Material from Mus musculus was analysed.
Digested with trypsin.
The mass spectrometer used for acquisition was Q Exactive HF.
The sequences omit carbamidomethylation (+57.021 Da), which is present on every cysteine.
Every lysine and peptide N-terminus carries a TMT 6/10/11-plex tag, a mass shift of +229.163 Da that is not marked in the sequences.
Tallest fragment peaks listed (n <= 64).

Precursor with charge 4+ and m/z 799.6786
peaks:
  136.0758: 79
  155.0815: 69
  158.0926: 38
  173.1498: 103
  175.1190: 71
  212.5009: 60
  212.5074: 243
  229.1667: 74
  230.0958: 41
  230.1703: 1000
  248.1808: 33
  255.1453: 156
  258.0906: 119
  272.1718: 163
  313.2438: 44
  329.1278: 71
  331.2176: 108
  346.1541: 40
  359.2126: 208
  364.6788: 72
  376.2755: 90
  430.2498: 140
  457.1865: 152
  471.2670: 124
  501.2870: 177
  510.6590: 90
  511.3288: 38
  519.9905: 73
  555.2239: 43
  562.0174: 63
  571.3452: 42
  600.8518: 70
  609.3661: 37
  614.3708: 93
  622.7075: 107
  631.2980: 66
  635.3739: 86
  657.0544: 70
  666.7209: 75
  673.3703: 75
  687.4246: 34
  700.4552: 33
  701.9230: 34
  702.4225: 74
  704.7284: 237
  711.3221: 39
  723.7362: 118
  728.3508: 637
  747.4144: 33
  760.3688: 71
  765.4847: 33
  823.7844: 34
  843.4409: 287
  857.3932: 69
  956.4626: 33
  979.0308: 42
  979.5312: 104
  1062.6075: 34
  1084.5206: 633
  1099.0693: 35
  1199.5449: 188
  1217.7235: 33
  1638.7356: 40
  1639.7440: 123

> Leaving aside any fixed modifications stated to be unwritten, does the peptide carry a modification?
Yes. To report: deamidation on N14.

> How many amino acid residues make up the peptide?
Its length is 24 residues.

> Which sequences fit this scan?
1. EAALNDKKPGPGMN[Deamidated]GAVEPCAQPR: 99%

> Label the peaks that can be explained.
internal PG 155.0815
y(1)-NH3 158.0926
y(1) 175.1190
internal PC-CO 230.0958
whole tag 230.1703
y(2)-NH3 255.1453
internal PC 258.0906
y(2) 272.1718
internal PCA 329.1278
a(1) 331.2176
b(1) 359.2126
y(6) 2+ 364.6788
b(2) 430.2498
internal PCAQ 457.1865
y(4) 471.2670
b(3) 501.2870
b(8) 3+ 519.9905
internal PGPGMN[Deamidated] 555.2239
b(10) 3+ 571.3452
b(7) 2+ 600.8518
b(4) 614.3708
b(12) 3+ 622.7075
y(5) 631.2980
b(14) 3+ 704.7284
y(6)-NH3 711.3221
b(15) 3+ 723.7362
y(6) 728.3508
b(16) 3+ 747.4144
b(6) 843.4409
y(7) 857.3932
y(8) 956.4626
y(10) 1084.5206
y(11) 1199.5449
y(16) 1638.7356

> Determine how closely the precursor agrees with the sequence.
The calculated m/z is 799.6769, so the error is +2.1 ppm.